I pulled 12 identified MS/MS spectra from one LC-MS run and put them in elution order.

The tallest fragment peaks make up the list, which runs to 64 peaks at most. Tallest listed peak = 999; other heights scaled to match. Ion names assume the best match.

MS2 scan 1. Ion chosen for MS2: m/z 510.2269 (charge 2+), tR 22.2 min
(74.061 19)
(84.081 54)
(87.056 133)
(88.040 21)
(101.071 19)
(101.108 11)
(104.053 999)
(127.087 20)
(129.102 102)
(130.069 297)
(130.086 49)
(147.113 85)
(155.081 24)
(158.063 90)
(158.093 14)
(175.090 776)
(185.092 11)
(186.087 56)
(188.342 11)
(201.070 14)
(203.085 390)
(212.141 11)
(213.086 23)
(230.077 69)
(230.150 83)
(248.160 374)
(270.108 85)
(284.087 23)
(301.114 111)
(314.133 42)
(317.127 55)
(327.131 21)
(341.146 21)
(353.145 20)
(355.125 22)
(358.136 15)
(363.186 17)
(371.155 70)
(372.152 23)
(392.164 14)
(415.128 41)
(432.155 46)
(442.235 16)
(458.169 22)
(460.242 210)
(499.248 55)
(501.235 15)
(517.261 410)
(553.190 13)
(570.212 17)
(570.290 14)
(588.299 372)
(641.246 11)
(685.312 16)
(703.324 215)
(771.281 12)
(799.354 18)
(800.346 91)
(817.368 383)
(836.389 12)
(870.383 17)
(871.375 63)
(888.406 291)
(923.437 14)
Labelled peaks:
- 74.061: imm(T)
- 84.081: imm(K-NH3)
- 87.056: imm(N)
- 88.040: imm(D)
- 101.108: imm(K)
- 104.053: imm(M)
- 127.087: internal GP-CO
- 129.102: y1-H2O+
- 130.086: y1-NH3+
- 147.113: y1+
- 155.081: internal GP
- 158.093: internal AN-CO
- 175.090: a2+
- 185.092: internal PD-CO
- 186.087: internal AN
- 203.085: b2+
- 213.086: internal PD
- 230.077: internal ND
- 230.150: y2-H2O+
- 248.160: y2+
- 270.108: internal GPD
- 301.114: internal AND
- 314.133: internal PDT
- 317.127: b3+
- 341.146: internal DAGP
- 358.136: internal NDAG
- 363.186: y3+
- 371.155: internal GPDT
- 372.152: internal ANDA
- 415.128: b4-NH3+
- 432.155: b4+
- 460.242: y4+
- 499.248: y5-H2O+
- 517.261: y5+
- 570.290: y6-H2O+
- 588.299: y6+
- 685.312: y7-H2O+
- 703.324: y7+
- 799.354: y8-H2O+
- 800.346: y8-NH3+
- 817.368: y8+
- 871.375: y9-NH3+
- 888.406: y9+
Match: MANDAGPDTK - 99%

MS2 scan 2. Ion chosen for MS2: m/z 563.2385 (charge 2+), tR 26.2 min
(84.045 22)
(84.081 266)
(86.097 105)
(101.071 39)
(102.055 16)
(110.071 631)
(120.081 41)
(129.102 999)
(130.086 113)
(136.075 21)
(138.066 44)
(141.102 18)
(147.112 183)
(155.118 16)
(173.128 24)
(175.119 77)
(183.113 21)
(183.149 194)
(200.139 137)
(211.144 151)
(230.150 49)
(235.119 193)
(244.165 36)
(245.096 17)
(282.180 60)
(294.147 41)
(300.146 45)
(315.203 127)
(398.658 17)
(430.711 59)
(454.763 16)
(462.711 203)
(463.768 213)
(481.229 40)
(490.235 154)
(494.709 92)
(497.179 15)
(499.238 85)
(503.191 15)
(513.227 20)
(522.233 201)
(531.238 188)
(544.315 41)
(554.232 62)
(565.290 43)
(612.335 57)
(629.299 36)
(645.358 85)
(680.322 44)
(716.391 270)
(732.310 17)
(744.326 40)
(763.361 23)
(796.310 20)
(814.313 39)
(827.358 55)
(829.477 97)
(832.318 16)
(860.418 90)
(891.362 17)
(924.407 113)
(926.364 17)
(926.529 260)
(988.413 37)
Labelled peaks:
- 84.081: imm(K-NH3)
- 110.071: imm(H)
- 120.081: imm(F)
- 129.102: y1-H2O+
- 130.086: y1-NH3+
- 147.112: y1+
- 230.150: y2-CH4SO+
- 235.119: b2+
- 294.147: y2+
- 462.711: y8-CH4SO++
- 494.709: y8++
- 497.179: b4+
- 531.238: precursor-CH4SO++
- 554.232: precursor-H2O++
- 629.299: y5+
- 680.322: y6-CH4SO+
- 744.326: y6+
- 814.313: b7-H2O+
- 827.358: y7-CH4SO+
- 832.318: b7+
- 891.362: y7+
- 924.407: y8-CH4SO+
- 988.413: y8+
Match: HPM[+15.9949]DFSTM[+15.9949]K - 99%

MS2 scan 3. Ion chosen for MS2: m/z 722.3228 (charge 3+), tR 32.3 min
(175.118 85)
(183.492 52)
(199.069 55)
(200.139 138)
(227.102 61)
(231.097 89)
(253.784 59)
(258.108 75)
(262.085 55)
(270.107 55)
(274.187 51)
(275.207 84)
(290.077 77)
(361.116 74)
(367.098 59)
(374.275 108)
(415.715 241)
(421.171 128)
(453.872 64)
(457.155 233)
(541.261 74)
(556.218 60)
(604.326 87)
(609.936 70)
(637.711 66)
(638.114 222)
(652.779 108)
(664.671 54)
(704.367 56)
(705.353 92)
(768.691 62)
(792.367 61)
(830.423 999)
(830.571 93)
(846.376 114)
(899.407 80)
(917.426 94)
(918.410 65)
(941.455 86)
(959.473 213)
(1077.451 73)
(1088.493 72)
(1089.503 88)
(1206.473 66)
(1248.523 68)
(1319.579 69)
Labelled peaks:
- 200.139: b2+
- 227.102: internal EP
- 231.097: internal TE
- 262.085: internal C[+57.0215]E-CO
- 275.207: y2+
- 290.077: internal C[+57.0215]E
- 361.116: internal EAC[+57.0215]
- 374.275: y3+
- 415.715: y7++
- 457.155: internal PEDD
- 541.261: b5-H2O+
- 604.326: y5+
- 830.423: y7+
- 846.376: b8+
- 899.407: b9-H2O+
- 917.426: b9+
- 941.455: y8-H2O+
- 959.473: y8+
- 1077.451: b10+
- 1088.493: y9+
- 1089.503: y9+ 13C
- 1206.473: b11+
- 1248.523: y10+
- 1319.579: y11+
Match: AKTEESAEAC[+57.0215]EEPEDDVKK - 99%

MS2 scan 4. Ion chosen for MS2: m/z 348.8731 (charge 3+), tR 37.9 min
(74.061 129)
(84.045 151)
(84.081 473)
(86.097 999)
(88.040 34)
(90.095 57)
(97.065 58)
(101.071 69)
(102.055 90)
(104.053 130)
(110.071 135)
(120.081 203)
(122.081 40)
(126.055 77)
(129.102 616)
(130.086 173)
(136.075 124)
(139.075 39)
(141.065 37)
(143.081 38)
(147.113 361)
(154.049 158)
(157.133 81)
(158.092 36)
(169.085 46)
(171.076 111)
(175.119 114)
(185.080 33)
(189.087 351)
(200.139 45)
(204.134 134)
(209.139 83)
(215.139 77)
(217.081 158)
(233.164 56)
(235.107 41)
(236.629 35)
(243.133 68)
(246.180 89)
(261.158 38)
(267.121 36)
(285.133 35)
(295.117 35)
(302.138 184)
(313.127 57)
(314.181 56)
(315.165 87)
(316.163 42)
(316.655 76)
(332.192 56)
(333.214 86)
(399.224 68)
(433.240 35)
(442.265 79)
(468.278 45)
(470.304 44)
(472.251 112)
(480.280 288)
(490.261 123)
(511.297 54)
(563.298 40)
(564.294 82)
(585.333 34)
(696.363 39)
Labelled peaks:
- 74.061: y1++
- 84.045: imm(E-H2O)
- 84.081: imm(K-NH3)
- 86.097: imm(L/I)
- 101.071: imm(Q)
- 102.055: imm(E)
- 129.102: y1-H2O+
- 130.086: y1-NH3+
- 147.113: y1+
- 200.139: b2+
- 204.134: y2+
- 236.629: y5-H2O++
- 314.181: y3-H2O+
- 315.165: y3-NH3+
- 332.192: y3+
- 433.240: y4+
- 442.265: b4+
- 472.251: y5-H2O+
- 490.261: y5+
- 585.333: y6-H2O+
Match: AKLELGTQGK - 99%

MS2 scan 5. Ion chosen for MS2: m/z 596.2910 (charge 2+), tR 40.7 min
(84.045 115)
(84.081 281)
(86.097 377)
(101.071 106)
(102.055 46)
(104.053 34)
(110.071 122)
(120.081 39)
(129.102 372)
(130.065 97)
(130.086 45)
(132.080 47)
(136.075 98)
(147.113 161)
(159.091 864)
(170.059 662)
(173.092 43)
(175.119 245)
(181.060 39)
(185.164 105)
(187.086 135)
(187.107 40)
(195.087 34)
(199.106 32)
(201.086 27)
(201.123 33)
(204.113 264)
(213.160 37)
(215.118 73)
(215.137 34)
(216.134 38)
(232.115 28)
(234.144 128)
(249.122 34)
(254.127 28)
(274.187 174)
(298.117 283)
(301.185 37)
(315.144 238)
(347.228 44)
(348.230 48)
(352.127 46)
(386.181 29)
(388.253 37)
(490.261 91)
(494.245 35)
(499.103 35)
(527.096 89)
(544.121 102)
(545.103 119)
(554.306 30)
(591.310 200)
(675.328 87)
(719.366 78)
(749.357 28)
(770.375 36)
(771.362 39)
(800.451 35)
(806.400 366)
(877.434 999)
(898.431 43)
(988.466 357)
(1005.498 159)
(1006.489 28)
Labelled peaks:
- 84.045: imm(E-H2O)
- 101.071: imm(Q)
- 102.055: imm(E)
- 159.091: imm(W)
- 175.119: y1+
- 274.187: y2+
- 298.117: b2-NH3+
- 315.144: b2+
- 386.181: b3+
- 490.261: y4+
- 494.245: y9-H2O++
- 591.310: y5+
- 719.366: y6+
- 806.400: y7+
- 877.434: y8+
- 988.466: y9-NH3+
- 1005.498: y9+
Match: WQASQTSEVR - 99%

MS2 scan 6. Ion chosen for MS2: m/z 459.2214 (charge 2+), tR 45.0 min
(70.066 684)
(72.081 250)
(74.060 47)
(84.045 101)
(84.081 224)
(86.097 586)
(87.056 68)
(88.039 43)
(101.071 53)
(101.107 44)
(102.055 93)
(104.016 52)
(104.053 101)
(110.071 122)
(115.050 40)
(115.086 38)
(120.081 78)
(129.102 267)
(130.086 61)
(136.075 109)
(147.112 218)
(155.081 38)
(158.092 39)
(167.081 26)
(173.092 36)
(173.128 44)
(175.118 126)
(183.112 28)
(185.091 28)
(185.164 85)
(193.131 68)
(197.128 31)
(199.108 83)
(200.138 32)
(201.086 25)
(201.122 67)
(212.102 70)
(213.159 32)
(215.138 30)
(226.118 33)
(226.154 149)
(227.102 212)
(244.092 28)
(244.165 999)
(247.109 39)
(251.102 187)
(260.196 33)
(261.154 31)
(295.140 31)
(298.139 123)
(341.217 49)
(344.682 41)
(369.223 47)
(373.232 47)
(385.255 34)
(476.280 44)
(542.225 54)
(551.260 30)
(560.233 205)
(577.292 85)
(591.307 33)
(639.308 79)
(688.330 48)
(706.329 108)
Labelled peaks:
- 70.066: imm(P)
- 84.045: imm(E-H2O)
- 84.081: imm(K-NH3)
- 87.056: a2+
- 88.039: imm(D)
- 101.107: imm(K)
- 102.055: imm(E)
- 115.050: b2+
- 120.081: imm(F)
- 129.102: y1-H2O+
- 130.086: y1-NH3+
- 147.112: y1+
- 212.102: b3+
- 226.154: y2-H2O+
- 244.165: y2+
- 298.139: internal PEA
- 560.233: internal PEAFD
- 577.292: y5+
- 688.330: y6-H2O+
- 706.329: y6+
Match: GGPEAFDPK - 99%

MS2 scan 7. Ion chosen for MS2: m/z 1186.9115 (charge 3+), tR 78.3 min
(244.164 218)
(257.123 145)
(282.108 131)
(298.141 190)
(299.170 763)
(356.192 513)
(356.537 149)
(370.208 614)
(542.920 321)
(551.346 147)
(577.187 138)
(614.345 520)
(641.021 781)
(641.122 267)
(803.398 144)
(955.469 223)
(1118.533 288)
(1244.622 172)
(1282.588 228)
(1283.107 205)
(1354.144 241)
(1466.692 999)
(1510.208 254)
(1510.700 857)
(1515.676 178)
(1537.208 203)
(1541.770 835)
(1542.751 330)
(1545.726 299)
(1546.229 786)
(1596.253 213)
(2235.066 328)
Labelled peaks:
- 244.164: y2+
- 257.123: internal NAA
- 298.141: internal PEA
- 299.170: b3+
- 356.192: y6-H2O++
- 370.208: b4+
- 614.345: y5+
- 955.469: y8+
- 1282.588: y24++
- 1466.692: y28++
- 1510.208: y29++
- 1510.700: y29++ 13C
- 1537.208: y30-NH3++
- 1541.770: y14+
- 1545.726: y30++
- 1546.229: y30++ 13C
- 2235.066: y21+
Match: INAAVASPEAASNQPEAASTHPVTTSTPEDLEQPK - 90%

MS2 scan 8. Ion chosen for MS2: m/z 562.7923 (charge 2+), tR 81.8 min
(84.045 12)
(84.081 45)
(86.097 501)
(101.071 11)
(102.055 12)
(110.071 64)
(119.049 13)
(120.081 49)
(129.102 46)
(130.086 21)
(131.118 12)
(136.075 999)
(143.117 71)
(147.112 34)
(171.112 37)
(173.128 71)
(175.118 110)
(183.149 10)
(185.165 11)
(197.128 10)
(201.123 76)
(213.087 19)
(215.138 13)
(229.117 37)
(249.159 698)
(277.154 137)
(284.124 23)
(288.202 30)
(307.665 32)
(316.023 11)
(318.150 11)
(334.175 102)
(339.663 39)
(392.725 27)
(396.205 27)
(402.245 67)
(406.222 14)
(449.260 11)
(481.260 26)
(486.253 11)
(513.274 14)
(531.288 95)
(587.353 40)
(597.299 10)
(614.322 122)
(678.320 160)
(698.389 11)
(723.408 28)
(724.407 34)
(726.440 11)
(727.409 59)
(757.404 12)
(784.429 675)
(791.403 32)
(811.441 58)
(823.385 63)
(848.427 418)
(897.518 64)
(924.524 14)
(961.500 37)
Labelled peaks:
- 84.045: imm(E-H2O)
- 86.097: imm(L/I)
- 102.055: imm(E)
- 136.075: imm(Y)
- 143.117: internal LG-CO
- 171.112: internal LG
- 175.118: y1+
- 249.159: a2+
- 277.154: b2+
- 288.202: y2+
- 307.665: y5-CH4SO++
- 318.150: internal GLM[+15.9949]
- 334.175: b3+
- 339.663: y5++
- 396.205: y6++
- 402.245: y3+
- 449.260: y8-CH4SO++
- 481.260: y8++
- 513.274: y4-H2O+
- 531.288: y4+
- 614.322: y5-CH4SO+
- 678.320: y5+
- 727.409: y6-CH4SO+
- 784.429: y7-CH4SO+
- 791.403: y6+
- 848.427: y7+
- 897.518: y8-CH4SO+
- 961.500: y8+
Match: YLGLM[+15.9949]ENLR - 99%

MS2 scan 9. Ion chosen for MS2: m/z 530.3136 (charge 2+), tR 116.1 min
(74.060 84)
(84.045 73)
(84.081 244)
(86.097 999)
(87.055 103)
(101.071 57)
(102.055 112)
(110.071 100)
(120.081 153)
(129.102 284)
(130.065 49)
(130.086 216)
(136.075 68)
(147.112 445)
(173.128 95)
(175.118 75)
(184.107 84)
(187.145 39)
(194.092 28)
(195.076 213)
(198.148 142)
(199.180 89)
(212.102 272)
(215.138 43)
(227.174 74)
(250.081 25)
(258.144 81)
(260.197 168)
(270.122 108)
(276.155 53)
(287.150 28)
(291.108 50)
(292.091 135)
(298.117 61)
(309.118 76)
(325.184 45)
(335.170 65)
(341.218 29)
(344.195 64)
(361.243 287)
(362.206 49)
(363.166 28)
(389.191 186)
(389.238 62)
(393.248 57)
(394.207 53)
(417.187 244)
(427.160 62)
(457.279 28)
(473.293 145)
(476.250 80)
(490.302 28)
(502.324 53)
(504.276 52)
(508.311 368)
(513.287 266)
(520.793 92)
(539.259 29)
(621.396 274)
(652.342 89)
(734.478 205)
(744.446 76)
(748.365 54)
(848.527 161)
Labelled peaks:
- 74.060: imm(T)
- 84.081: imm(K-NH3)
- 86.097: imm(L/I)
- 87.055: a1+
- 120.081: imm(F)
- 129.102: y1-H2O+
- 130.086: y1-NH3+
- 147.112: y1+
- 184.107: a2+
- 187.145: internal TL-CO
- 194.092: b2-H2O+
- 195.076: b2-NH3+
- 199.180: internal LL-CO
- 212.102: b2+
- 215.138: internal TL
- 227.174: internal LL
- 260.197: y2+
- 309.118: b3-NH3+
- 325.184: internal PNL
- 341.218: internal NLL
- 344.195: internal LFT-H2O
- 361.243: y3+
- 362.206: internal LFT
- 473.293: y8++
- 490.302: y4-H2O+
- 508.311: y4+
- 621.396: y5+
- 734.478: y6+
- 848.527: y7+
Match: NPNLLFTLK - 99%

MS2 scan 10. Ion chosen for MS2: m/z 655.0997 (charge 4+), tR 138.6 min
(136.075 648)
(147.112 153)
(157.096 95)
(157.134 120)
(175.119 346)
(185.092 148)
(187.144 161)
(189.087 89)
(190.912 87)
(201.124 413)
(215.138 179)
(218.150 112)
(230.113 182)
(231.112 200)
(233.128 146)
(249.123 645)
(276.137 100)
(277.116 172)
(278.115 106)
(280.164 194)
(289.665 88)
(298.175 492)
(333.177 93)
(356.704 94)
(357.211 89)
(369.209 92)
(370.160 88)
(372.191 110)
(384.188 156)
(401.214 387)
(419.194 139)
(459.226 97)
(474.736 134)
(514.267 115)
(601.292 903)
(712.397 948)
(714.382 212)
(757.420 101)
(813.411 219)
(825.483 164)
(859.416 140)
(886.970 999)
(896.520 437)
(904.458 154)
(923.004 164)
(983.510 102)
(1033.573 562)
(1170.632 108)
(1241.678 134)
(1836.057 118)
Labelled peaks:
- 136.075: imm(Y)
- 157.096: internal SP-CO
- 175.119: y1+
- 185.092: internal SP
- 187.144: internal TI-CO
- 201.124: internal LS
- 215.138: internal TI
- 249.123: a2+
- 277.116: b2+
- 280.164: internal LSP-H2O
- 298.175: internal LSP
- 356.704: y6++
- 369.209: internal PSLA
- 372.191: b3-H2O+
- 384.188: y3-NH3+
- 401.214: y3+
- 419.194: internal APYS
- 459.226: b4-H2O+
- 712.397: y6+
- 714.382: y20+++
- 825.483: y7+
- 886.970: y16++
- 896.520: y8+
- 1033.573: y9+
- 1170.632: y10+
- 1241.678: y11+
Match: EFLSPSLAPYSAIAHHALPTIPER - 90%

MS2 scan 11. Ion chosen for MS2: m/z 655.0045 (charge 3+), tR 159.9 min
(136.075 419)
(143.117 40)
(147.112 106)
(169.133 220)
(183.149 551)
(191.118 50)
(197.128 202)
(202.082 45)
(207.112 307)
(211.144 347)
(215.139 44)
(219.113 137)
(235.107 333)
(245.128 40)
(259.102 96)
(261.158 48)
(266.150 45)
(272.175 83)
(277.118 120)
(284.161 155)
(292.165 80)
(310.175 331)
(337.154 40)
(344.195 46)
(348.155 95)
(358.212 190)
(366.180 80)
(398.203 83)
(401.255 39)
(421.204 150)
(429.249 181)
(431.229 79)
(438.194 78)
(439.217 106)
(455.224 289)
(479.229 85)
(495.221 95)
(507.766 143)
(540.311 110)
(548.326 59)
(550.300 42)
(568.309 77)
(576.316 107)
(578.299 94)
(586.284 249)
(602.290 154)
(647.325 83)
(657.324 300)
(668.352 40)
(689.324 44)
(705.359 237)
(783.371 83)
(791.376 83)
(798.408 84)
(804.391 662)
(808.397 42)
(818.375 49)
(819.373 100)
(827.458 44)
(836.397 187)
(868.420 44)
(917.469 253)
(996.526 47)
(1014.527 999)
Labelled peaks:
- 136.075: imm(Y)
- 147.112: y1+
- 169.133: internal PV-CO
- 183.149: internal LP-CO
- 191.118: internal AF-CO
- 197.128: internal PV
- 202.082: internal SN
- 207.112: a2+
- 211.144: internal LP
- 219.113: internal AF
- 235.107: b2+
- 245.128: internal FP
- 259.102: internal SNG
- 261.158: internal LF
- 266.150: internal PVS-H2O
- 277.118: internal FE
- 284.161: internal PVS
- 292.165: y2-H2O+
- 310.175: y2+
- 344.195: internal FPV
- 348.155: internal AFE
- 358.212: internal PLF
- 366.180: internal FAF
- 398.203: internal PVSN
- 421.204: y3-H2O+
- 429.249: internal PLFA
- 431.229: internal FPVS
- 439.217: y3+
- 455.224: internal PVSNG
- 479.229: b4+
- 495.221: internal FAFE
- 507.766: y8++
- 550.300: a5+
- 568.309: internal PVSNGL
- 576.316: internal PLFAF
- 578.299: b5+
- 586.284: y4+
- 647.325: b6-H2O+
- 657.324: y5+
- 705.359: internal PLFAFE
- 804.391: y6+
- 808.397: a8+
- 818.375: b8-H2O+
- 819.373: b8-NH3+
- 836.397: b8+
- 917.469: y7+
- 996.526: y8-H2O+
- 1014.527: y8+
Match: YAFPVSNGLPLFAFEYK - 99%

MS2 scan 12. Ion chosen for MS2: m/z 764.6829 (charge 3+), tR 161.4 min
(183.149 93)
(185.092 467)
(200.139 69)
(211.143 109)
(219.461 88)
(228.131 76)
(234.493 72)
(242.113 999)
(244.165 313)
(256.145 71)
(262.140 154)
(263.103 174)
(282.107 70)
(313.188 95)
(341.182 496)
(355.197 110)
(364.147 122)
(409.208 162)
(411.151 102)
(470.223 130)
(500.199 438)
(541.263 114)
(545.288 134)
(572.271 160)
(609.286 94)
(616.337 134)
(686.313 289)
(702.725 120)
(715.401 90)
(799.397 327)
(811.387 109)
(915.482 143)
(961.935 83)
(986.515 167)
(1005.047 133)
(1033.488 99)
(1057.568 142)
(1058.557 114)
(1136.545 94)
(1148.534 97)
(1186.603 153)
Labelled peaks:
- 185.092: a2+
- 262.140: y2+
- 282.107: b3-H2O+
- 409.208: y3+
- 411.151: b4-H2O+
- 500.199: b5+
- 572.271: y4+
- 686.313: y5+
- 799.397: y6+
- 811.387: b8+
- 1033.488: y8+
- 1148.534: y9+
Match: DPSEAPITFDADSFLNYFDK - 90%

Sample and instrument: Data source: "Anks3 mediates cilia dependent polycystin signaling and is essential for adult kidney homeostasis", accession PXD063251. organism=Mus musculus. The study asks how Anks3 mediates cilia-dependent polycystin signaling in the kidney. Anks3 was immunoprecipitated from primary kidney cell cultures of an inducible Pkd1 conditional mouse line, with (Pkd1 knockout) or without (wild type) in vitro doxycycline induction, three mice each. The Anks3 interactors and phosphorylation changes were compared by label-free proteomics. Sample details: strain: Pkd1 flox/flox; Pax8rtTA; TetOCre; material: primary kidney cell culture; extract: anti-Anks3 immunoprecipitate, 75 kDa gel band. The proteins underwent trypsin digestion. The instrument in this experiment was Q Exactive Plus.